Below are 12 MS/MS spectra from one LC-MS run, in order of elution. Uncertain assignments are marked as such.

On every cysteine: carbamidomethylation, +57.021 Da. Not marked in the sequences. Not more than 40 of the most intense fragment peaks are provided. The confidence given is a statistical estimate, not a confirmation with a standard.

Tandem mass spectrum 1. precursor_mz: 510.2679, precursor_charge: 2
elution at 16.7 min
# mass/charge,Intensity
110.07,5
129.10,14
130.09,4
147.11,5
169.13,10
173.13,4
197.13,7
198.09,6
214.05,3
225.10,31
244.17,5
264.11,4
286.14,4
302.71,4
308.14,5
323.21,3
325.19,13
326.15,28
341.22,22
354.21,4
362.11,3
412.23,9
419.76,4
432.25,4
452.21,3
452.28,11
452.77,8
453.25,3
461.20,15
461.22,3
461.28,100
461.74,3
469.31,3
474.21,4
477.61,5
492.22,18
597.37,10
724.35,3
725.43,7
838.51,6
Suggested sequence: T[Phospho]LQQKPPK
How sure: high, 99%
Runners-up: none found
Theoretical neutral mass: 1018.5212 Da
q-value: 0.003
Order taken from the database: none
Peak assignments: {"129.10": "y1-H2O+", "130.09": "y1-NH3+", "147.11": "y1+", "197.13": "b2-H3PO4+", "244.17": "y2+", "323.21": "y3-H2O+", "325.19": "b3-H3PO4+", "341.22": "y3+", "354.21": "int QKP", "419.76": "y7++", "453.25": "b4-H3PO4+", "461.28": "precursor-H3PO4++", "469.31": "y4+", "597.37": "y5+", "725.43": "y6+", "838.51": "y7+"}

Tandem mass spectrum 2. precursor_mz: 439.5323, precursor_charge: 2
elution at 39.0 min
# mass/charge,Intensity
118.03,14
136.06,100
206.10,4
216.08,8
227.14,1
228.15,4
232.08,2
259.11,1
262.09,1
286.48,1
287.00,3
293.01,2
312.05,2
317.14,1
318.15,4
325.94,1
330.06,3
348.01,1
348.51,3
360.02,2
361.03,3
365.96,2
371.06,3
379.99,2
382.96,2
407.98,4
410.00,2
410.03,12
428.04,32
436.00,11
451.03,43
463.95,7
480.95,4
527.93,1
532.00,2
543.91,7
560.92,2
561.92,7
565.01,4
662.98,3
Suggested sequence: no confident match

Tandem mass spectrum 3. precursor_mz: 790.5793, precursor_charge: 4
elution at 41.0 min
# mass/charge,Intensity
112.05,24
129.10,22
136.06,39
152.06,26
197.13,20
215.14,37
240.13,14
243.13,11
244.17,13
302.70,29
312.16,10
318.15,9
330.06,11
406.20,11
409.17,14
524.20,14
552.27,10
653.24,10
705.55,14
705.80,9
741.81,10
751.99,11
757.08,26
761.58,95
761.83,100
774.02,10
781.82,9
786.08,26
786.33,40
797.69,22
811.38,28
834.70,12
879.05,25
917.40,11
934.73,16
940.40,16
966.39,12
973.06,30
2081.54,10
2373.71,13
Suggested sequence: not identified

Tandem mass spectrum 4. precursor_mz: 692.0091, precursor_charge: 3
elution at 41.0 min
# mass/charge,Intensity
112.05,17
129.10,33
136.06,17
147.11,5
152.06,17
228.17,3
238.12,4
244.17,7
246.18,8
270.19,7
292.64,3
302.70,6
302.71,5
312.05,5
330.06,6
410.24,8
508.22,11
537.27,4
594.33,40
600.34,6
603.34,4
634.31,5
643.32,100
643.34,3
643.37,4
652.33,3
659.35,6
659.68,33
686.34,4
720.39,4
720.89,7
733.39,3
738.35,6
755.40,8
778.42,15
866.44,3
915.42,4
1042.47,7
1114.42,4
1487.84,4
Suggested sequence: unknown

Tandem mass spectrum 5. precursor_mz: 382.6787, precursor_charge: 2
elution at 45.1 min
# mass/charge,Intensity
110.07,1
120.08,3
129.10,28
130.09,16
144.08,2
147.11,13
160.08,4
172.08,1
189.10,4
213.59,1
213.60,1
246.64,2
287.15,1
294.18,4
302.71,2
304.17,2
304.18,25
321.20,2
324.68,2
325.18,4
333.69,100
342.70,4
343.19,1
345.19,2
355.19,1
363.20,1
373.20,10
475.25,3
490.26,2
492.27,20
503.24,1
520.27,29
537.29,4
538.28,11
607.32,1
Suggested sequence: no confident match

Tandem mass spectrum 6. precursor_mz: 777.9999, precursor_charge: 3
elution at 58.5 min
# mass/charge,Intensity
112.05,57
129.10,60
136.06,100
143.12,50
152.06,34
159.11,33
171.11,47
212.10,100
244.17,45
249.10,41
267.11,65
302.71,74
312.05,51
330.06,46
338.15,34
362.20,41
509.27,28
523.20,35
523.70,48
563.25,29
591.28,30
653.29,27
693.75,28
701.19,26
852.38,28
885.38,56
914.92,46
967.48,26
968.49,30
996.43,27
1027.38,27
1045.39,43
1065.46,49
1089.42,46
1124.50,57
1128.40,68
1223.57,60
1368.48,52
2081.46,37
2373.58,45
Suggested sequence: unknown

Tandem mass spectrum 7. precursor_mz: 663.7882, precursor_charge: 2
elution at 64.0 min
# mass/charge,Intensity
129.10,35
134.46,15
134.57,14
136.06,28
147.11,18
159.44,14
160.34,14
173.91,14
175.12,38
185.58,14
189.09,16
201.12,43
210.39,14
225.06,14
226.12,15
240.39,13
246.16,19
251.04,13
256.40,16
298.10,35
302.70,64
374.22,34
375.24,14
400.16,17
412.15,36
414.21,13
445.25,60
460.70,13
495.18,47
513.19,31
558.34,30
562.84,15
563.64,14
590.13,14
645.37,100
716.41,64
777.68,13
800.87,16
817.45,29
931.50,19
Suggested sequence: not identified

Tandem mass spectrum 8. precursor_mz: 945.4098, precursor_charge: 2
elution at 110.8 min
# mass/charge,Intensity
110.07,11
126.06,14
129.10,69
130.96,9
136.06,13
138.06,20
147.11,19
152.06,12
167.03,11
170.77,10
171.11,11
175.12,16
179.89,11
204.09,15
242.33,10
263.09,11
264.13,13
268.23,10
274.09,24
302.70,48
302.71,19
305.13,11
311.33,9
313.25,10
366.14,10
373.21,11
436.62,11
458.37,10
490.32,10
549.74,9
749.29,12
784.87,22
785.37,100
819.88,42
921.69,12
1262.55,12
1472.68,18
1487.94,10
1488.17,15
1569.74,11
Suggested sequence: not identified

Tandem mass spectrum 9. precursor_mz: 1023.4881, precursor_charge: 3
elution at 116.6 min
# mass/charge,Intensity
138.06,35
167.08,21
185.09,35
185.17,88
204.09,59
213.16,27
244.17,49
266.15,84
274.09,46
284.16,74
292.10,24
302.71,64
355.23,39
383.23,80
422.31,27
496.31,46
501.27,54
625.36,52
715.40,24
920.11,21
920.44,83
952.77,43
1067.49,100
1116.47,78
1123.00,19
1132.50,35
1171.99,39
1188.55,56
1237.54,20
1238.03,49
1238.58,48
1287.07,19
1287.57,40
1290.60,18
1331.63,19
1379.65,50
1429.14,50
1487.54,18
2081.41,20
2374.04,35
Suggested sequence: no reliable match

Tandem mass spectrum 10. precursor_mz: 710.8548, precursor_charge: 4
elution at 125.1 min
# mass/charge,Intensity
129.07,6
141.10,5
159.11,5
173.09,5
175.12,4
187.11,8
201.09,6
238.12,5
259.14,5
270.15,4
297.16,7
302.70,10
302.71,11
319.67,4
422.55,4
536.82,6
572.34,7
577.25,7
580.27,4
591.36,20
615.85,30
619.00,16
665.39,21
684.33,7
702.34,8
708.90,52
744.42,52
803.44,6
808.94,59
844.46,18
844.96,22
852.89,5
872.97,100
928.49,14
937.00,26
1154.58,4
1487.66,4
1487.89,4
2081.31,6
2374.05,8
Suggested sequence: unknown

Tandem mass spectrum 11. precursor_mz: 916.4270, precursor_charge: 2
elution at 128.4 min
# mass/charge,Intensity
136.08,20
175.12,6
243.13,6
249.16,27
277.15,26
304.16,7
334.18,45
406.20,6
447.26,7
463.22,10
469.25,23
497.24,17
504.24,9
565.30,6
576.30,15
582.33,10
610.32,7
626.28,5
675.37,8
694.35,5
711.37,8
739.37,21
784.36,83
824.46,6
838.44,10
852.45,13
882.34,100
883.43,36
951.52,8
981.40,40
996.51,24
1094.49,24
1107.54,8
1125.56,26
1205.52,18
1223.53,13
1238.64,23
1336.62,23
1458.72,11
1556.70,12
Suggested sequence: unassigned

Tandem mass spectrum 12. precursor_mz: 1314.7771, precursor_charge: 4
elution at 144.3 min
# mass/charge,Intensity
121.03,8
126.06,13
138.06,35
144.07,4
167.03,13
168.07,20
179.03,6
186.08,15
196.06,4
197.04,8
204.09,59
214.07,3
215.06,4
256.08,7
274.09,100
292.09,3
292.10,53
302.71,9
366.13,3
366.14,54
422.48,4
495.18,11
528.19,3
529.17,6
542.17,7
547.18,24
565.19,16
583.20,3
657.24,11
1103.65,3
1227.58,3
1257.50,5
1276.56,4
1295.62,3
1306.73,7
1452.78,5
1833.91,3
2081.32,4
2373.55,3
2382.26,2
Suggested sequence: unassigned

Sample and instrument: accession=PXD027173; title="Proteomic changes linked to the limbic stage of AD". Derived from Homo sapiens. Conditions of this sample: material: brain tissue, hippocampal formation; clinical group: Alzheimer's disease (Braak stage III-IV); extract: Fe(III)-IMAC phosphopeptide enrichment. The sample was digested using trypsin. Peptides were fragmented with HCD and the spectra were recorded on Q Exactive HF.